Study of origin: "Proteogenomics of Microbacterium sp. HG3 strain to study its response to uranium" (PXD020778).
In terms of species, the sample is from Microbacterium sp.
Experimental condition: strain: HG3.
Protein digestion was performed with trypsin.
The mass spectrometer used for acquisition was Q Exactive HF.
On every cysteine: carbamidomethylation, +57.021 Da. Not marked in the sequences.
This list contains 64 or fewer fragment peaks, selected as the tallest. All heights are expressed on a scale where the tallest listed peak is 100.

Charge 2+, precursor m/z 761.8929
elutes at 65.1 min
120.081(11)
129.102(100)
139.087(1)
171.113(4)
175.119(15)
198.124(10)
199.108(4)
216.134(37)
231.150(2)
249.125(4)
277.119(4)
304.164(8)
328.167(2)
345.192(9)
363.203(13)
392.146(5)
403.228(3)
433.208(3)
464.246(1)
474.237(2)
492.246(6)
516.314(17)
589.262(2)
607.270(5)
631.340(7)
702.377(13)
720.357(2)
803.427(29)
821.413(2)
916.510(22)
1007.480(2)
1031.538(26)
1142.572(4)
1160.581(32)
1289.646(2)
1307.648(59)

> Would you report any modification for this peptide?
Negative.

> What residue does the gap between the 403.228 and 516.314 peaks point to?
Difference 113.086, in line with leucine or isoleucine (L/I) (residue mass 113.084).

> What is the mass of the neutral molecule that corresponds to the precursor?
The value is 1521.771 Da, the product of (m/z − 1.00728) and 2.

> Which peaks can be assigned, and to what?
120.08 = imm. F; 175.12 = y1; 198.12 = b2-H2O; 199.11 = b2-NH3; 216.13 = b2; 249.13 = FE-CO internal; 277.12 = FE internal; 304.16 = y2; 345.19 = b3-H2O; 363.20 = b3; 392.15 = FED internal; 403.23 = y3; 474.24 = b4-H2O; 492.25 = b4; 516.31 = y4; 589.26 = b5-H2O; 607.27 = b5; 631.34 = y5; 702.38 = y6; 720.36 = b6; 803.43 = y7; 916.51 = y8; 1031.54 = y9; 1142.57 = y10-H2O; 1160.58 = y10; 1289.65 = y11-H2O; 1307.65 = y11

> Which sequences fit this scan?
SKFEDLTADLVER
Posterior probability: 99%
Runners-up: none

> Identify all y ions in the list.
y1, y2, y3, y4, y5, y6, y7, y8, y9, y10 and y11.

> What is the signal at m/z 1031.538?
That's y9 at m/z 1031.538, in other words the last 9 residues (DLTADLVER), charge 1+.

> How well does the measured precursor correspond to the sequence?
The calculated m/z equals 761.8910; accordingly, the error equals +2.5 ppm.